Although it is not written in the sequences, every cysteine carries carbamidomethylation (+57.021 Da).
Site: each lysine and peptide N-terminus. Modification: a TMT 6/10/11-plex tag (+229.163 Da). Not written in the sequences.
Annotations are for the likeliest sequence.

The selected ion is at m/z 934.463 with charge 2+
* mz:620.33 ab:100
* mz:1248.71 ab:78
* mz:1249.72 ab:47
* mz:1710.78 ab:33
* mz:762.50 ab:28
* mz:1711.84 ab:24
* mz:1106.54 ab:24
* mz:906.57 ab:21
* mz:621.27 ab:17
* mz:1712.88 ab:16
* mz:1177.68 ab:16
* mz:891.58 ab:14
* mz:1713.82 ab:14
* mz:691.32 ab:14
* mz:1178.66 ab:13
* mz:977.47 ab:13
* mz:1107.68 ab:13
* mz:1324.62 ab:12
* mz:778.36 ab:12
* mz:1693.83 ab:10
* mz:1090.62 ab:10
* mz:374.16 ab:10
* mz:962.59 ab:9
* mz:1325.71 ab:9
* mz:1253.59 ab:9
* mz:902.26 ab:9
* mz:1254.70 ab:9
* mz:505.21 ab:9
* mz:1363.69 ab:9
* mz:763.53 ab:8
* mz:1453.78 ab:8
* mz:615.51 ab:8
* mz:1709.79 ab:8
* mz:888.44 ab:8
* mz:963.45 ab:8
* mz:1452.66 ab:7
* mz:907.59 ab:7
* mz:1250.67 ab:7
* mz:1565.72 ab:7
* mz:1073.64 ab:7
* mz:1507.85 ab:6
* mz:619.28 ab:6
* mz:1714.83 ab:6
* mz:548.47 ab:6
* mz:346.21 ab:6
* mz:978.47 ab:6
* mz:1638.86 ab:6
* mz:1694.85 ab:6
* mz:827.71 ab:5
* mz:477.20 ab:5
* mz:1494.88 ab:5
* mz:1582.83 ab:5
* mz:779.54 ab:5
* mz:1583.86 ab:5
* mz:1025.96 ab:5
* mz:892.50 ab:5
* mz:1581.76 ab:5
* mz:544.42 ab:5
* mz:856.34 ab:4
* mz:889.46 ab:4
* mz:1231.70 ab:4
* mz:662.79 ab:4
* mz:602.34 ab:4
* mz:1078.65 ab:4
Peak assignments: y4 (544.42); y5 +A (615.51); y6 +F (762.50); y7 +E (891.58); y8 +A (962.59); y9 +Q (1090.62); y10 +S (1177.68); y11 +A (1248.71); y12 +D (1363.69); y13 +M (1494.88); y14 +S (1581.76); b2 +GS (374.16); b3 +M (505.21); b4 +D (620.33); b5 +A (691.32); b6 +S (778.36); b7 +Q (906.57); b8 +A (977.47); b9 +E (1106.54); b10 +F (1253.59); b11 +A (1324.62); b12 +Q (1452.66); b13 +L (1565.72); b14 +Q (1693.83); y9-NH3 (1073.64); y11-NH3 (1231.70); b4-H2O (602.34); b7-H2O (888.44); a2 (346.21); a3 (477.20); b4 isotope (621.27); y6 isotope (763.53); b6 isotope (779.54); y7 isotope (892.50); b7 isotope (907.59); b8 isotope (978.47); b9 isotope (1107.68); y10 isotope (1178.66); y11 isotope (1249.72); b10 isotope (1254.70); b11 isotope (1325.71); b12 isotope (1453.78); y14 isotope (1582.83); b14 isotope (1694.85)
Best match: GSMDASQAEFAQLQR
How sure: 99%
Chemical formula: C75[13C]4H127N22[15N]O27S
Theoretical neutral mass: 1866.9097 Da
Share of listed intensity explained: 77%
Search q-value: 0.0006
Species: Pelagomonas calceolata
Order not shown by the fragments: none

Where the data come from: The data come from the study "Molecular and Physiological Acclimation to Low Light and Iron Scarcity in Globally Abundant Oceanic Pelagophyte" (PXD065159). Biological source: Pelagomonas calceolata. Recorded for this sample: strain: CCMP1756; material: cells; medium: Aquil synthetic seawater; mixed conditions: iron replete, deplete and resupply at high and low light, day and night, plus pooled reference; fraction: 4. Protease: trypsin. Instrument: LTQ Orbitrap Velos, CID. Fragments were measured at unit resolution, so match them within 0.5 m/z.